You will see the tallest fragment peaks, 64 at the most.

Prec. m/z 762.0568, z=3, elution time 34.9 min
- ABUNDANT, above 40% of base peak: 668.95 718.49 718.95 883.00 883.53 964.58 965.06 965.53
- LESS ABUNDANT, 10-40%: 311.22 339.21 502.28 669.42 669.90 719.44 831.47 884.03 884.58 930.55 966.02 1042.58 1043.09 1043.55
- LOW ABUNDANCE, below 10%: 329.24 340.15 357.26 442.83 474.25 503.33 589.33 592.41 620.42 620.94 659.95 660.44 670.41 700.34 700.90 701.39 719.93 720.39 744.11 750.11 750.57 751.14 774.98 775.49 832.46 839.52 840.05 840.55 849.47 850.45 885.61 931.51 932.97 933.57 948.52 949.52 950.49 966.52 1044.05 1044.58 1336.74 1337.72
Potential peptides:
#1 EAGVYSELVPHSMPVDEILAK [strong]
Modifications: none | Precursor error: +1.3 ppm | Share of listed intensity explained: 40% | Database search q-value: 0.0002 | From protein: GMP synthase [glutamine-hydrolyzing] (guaA, Q8G5P4) | Species: Bifidobacterium longum | Measured neutral mass: 2283.149 Da
Ions assigned: 964.58 = y17^2; 718.49 = y13^2; 668.95 = y12^2; 883.00 = y16^2; 831.47 = b8-18; 502.28 = b5-18; 930.55 = b9-18; 339.21 = b4-18; 1042.58 = y19^2; 849.47 = b8; 839.52 = y15^2; 832.46 = b8-18+i; 931.51 = b9-18+i; 948.52 = b9; 774.98 = y14^2; 620.42 = y11^2; 442.83 = y8^2; 1336.74 = y12; 949.52 = b9+i; 503.33 = b5-18+i; 850.45 = b8+i; 329.24 = a4; 357.26 = b4; 700.90 = b13^2; 1337.72 = y12+i

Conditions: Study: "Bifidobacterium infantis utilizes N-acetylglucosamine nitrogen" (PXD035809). Species in the dataset: Bifidobacterium longum subsp. infantis and Bifidobacterium longum subsp. infantis ATCC 15697 = JCM 1222 = DSM 20088. Sample details: strain: ATCC 15697 (UMA 272); material: cells; medium: modified MRS with L-cysteine 0.03% only; time: mid-exponential phase. The peptides result from digestion with trypsin. Mass spectrometer used: Orbitrap Fusion. Fragments were measured at unit resolution, so match them within 0.5 m/z.